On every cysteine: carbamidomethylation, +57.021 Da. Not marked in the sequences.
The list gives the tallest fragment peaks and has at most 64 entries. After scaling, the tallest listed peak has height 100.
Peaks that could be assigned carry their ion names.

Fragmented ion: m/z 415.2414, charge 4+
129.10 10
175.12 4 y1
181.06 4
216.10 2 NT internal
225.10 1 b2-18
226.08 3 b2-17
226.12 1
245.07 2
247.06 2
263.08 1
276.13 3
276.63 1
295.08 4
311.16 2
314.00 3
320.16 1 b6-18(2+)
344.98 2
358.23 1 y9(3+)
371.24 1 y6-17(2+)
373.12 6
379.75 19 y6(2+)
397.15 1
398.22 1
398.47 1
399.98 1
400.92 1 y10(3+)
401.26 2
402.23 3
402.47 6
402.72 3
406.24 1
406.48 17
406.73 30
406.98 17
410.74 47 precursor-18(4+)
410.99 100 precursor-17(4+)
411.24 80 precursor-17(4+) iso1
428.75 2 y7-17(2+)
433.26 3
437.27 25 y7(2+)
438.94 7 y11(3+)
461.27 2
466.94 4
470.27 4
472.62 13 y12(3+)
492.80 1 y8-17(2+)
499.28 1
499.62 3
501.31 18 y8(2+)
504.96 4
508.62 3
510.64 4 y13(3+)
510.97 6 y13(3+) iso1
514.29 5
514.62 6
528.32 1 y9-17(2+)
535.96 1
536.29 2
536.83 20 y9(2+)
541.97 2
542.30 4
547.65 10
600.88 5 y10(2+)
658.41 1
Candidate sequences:
1. QNTNKAKDSLRKVR (confident)
Formula: C68H124N26O22
Precursor mass error: -1.1 ppm
Explained intensity: 67%
Backbone bonds with an ion: 9 of 13
Order taken from the database: S9-V13

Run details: organism=Homo sapiens. Digestion was done with trypsin. Frag. method: HCD.